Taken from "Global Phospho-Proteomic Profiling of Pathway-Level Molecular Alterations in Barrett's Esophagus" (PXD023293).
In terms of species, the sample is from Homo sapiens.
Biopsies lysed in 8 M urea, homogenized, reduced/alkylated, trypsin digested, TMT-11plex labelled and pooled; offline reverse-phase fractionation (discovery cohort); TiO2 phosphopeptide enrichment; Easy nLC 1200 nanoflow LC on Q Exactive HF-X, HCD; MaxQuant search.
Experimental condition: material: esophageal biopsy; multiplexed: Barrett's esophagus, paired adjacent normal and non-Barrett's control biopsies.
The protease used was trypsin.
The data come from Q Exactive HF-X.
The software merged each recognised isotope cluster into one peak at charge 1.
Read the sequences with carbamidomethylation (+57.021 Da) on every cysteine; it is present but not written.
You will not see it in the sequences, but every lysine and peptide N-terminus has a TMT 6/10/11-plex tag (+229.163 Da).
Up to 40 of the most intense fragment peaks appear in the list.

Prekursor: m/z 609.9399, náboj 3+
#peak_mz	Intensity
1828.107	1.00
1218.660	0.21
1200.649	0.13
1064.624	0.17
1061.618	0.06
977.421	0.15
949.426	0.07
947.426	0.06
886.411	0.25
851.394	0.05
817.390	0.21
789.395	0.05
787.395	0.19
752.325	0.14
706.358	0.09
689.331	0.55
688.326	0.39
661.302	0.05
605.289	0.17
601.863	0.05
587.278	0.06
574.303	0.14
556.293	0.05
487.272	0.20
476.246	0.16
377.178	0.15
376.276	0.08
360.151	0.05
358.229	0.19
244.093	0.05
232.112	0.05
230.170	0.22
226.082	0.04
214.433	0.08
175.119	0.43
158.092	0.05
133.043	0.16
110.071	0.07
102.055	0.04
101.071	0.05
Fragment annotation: 175.119 = y1 +R | 377.178 = y3 +SD | 476.246 = y4 +V | 605.289 = y5 +E | 752.325 = y6 +M(ox) | 851.394 = y7 +V | 358.229 = b1 +Q | 487.272 = b2 +E | 574.303 = b3 +S | 689.331 = b4 +D | 817.390 = b5 +Q | 977.421 = b6 +C | 158.092 = y1-NH3 | 360.151 = y3-NH3 | 587.278 = y5-H2O | 688.326 = y6-CH4SO | 787.395 = y7-CH4SO | 947.426 = y8-CH4SO | 556.293 = b3-H2O | 789.395 = a5 | 949.426 = a6 | 244.093 = internal DQ | 101.071 = imm Q | 102.055 = imm E | 133.043 = imm C(cam) | 230.170 = tag ion
Candidates: {"QESDQCVM(ox)EVSDR": "very strong, 99%"}
Mass error: +0.1 ppm | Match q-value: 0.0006